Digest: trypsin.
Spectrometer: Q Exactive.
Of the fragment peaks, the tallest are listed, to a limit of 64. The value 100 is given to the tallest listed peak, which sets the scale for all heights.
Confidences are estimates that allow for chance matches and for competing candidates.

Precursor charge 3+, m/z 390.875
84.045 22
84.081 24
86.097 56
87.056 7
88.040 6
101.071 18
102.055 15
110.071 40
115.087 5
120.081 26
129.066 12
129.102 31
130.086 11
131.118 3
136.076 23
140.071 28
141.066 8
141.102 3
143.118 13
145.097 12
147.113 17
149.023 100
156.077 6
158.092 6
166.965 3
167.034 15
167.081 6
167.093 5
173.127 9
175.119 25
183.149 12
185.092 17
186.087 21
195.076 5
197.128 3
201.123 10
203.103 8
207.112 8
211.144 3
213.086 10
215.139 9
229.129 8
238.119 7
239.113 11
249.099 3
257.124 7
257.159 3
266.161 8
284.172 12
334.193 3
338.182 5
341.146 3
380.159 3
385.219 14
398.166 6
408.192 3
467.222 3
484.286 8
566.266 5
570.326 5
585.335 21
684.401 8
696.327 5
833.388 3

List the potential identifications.
ETAGGAVTVTHK
Est. probability: 0.99

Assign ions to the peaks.
y1 147.11, y2 284.17, y3 385.22, y4 484.29, y5 585.34, y6 684.40, y1-H2O 129.10, y1-NH3 130.09, y2-H2O 266.16, y6-NH3 2+ 334.19, b2-H2O 213.09, b4-H2O 341.15, b5-H2O 398.17, a1 102.06, a2 203.10, internal-AGG 186.09, internal-AGGA 257.12, internal-VTH 338.18, immonium E-H2O 84.05, immonium K-NH3 84.08, immonium H 110.07

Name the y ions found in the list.
y1, y2, y3, y4, y5 and y6.

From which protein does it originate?
Transportin-3 (tnpo3, Q7ZW13), residues 882 to 893.